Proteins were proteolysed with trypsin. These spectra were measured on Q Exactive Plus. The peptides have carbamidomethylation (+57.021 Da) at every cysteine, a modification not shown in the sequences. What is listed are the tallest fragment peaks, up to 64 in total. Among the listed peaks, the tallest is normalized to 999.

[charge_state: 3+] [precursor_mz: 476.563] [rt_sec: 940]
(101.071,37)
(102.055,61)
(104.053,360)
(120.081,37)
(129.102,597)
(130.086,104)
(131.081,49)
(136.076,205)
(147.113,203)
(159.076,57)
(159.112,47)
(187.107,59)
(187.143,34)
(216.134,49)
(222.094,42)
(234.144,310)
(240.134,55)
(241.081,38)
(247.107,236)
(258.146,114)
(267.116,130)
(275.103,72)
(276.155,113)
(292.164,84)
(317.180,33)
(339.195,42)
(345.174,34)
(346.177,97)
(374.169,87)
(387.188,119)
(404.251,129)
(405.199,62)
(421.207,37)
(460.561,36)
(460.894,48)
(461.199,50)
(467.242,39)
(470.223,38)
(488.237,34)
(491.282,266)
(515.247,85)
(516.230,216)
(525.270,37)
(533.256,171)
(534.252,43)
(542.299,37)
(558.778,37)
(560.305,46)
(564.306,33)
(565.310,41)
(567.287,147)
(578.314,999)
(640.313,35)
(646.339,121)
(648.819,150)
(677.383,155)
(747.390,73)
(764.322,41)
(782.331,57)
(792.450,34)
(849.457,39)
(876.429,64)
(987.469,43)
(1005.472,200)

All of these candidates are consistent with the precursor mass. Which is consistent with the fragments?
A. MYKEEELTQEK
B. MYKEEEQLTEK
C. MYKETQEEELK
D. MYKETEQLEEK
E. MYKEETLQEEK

The answer is E, MYKEETLQEEK.

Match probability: 0.99
Fragment ions:
101.07 → imm. Q
102.06 → imm. E
104.05 → imm. M
129.10 → y1-H2O
130.09 → y1-NH3
136.08 → imm. Y
147.11 → y1
258.15 → y2-H2O
267.12 → a2
276.16 → y2
387.19 → y3-H2O
405.20 → y3
421.21 → internal YKE
488.24 → internal KEET
515.25 → y4-H2O
516.23 → y4-NH3
533.26 → y4
558.78 → y9-NH3^2
567.29 → y9^2
646.34 → y5
648.82 → y10^2
747.39 → y6
764.32 → b6-H2O
782.33 → b6
876.43 → y7
987.47 → y8-H2O
1005.47 → y8